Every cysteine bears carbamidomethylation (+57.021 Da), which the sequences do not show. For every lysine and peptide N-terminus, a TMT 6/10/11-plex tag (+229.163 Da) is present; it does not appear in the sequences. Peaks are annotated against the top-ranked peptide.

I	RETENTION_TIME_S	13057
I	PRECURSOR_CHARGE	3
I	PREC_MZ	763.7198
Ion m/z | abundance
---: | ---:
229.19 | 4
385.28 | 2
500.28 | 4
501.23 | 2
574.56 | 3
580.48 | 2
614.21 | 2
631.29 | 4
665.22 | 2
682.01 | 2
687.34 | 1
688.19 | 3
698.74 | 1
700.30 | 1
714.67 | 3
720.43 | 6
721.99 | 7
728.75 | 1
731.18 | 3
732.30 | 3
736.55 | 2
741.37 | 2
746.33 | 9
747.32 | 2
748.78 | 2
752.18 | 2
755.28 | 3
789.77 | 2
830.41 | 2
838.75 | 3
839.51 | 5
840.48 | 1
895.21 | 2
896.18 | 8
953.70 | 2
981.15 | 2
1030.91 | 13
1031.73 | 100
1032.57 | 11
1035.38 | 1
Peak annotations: y2+ at 229.19, y4+ at 500.28, b10++ at 688.19, b13++ at 838.75, b16++ at 1030.91
Best candidate: ICEDSAEILDSDVLDRPL
Estimated probability: 90%
Mods: only the fixed ones; Molecular formula: C94[13C]4H162N23[15N]O36S; Precursor error: -1.4 ppm; Cleavages seen: 4 of 17; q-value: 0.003; From protein: Transportin-1 (Tnpo1, F1LQP9); Protein positions: 141-158; Taxon: Rattus norvegicus; Precursor neutral mass: 2288.138 Da; Residues the ladder does not order: I1-D10, S11-V13, D15-R16, P17-L18

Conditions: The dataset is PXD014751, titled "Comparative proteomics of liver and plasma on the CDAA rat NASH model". The material is from Rattus norvegicus. Recorded for this sample: strain: Han Wistar (RjHan:WI); time: 12 weeks on diet; diet: CDAA and CSAA animals mixed in one TMT plex. The proteins had been digested by trypsin. The measurements used Orbitrap Fusion Lumos as the mass spectrometer and CID for fragmentation. MS2 resolution: low (0.5 m/z tolerance).